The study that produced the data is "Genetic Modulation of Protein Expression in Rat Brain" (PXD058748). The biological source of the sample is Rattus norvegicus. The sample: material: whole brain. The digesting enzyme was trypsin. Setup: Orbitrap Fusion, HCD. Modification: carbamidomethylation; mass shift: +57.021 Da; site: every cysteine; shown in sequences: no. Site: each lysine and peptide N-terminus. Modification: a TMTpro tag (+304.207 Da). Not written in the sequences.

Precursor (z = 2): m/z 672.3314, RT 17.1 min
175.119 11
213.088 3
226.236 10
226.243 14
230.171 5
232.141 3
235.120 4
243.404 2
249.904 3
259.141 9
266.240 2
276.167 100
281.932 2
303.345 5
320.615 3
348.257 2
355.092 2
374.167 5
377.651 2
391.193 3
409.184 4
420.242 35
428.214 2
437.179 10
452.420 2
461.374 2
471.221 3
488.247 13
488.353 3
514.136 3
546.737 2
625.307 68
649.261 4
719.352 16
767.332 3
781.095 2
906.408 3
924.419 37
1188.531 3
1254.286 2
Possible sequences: {"DPSDHPDTR": "99%"}
Mods: only the fixed ones; Chemical formula: C49[13C]7H87N15[15N]2O21; Precursor error: +3.3 ppm; Intensity explained: 79%; Cleavages seen: 6 of 8; Protein: UMP-CMP kinase 2, mitochondrial (Cmpk2, D3ZC63); Position in protein: 135-143; Measured neutral mass: 1342.648 Da
Fragment ions: 276.167 is y2, 625.307 is y5, 924.419 is y8, 420.242 is b1, 719.352 is b4, 488.247 is y4, 175.119 is y1, 437.179 is int(PSDH), 259.141 is y2-NH3, 374.167 is y3-NH3, 649.261 is int(PSDHPD), 235.120 is int(HP), 906.408 is y8-H2O, 213.088 is int(PD), 391.193 is y3, 471.221 is y4-NH3